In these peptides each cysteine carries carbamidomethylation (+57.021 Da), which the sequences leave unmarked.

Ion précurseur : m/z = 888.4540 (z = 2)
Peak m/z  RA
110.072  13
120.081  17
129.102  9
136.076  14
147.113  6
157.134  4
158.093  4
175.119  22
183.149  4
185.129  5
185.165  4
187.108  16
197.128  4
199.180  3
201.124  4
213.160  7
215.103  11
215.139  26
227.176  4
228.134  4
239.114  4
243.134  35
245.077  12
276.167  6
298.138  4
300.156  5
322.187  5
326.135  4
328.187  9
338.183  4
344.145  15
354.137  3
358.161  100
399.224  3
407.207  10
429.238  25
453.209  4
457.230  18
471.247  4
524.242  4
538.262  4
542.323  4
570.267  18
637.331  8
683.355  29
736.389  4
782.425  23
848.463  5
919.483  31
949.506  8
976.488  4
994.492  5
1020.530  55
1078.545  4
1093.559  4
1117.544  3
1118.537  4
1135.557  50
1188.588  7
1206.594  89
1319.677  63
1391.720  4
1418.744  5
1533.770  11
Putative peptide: LEDVLADTHVLYMTR
Posterior probability: 99%
Modified residues: none; Elemental formula: C78H126N20O25S; Precursor error: +0.6 ppm; Cleavages seen: 13 of 14; Neutral mass: 1774.893 Da; Order not fixed by the main ion series: L1-E2
Fragment assignments: 110.072: immonium H, 136.076: immonium Y, 157.134: int(LA-CO), 158.093: y1-NH3, 175.119: y1, 185.129: int(LA), 185.165: int(VL-CO), 187.108: int(DV-CO), 213.160: int(VL), 215.103: int(DV), 215.139: a2, 239.114: int(TH), 243.134: b2, 245.077: int(ED), 276.167: y2, 300.156: int(LAD), 326.135: int(EDV-H2O), 328.187: int(DVL), 338.183: int(THV), 344.145: int(EDV), 358.161: b3, 399.224: int(DVLA), 407.207: y3, 429.238: a4, 453.209: int(DTHV), 457.230: b4, 570.267: y4, 683.355: y5, 782.425: y6, 919.483: y7, 994.492: b9, 1020.530: y8, 1093.559: b10, 1117.544: y9-H2O, 1118.537: y9-NH3, 1135.557: y9, 1188.588: y10-H2O, 1206.594: y10, 1319.677: y11, 1418.744: y12, 1533.770: y13

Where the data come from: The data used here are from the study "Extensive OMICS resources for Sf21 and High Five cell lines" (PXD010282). Organisms in this study: Spodoptera frugiperda and Trichoplusia ni. Sample conditions: strain: Sf21; material: cells; extract: tryptic peptides, high pH reversed-phase prefractionated; method: MaxQuant Andromeda peak list, HCD FTMS. Protein cleavage by trypsin. Note that fragments of known charge are reported as if singly charged.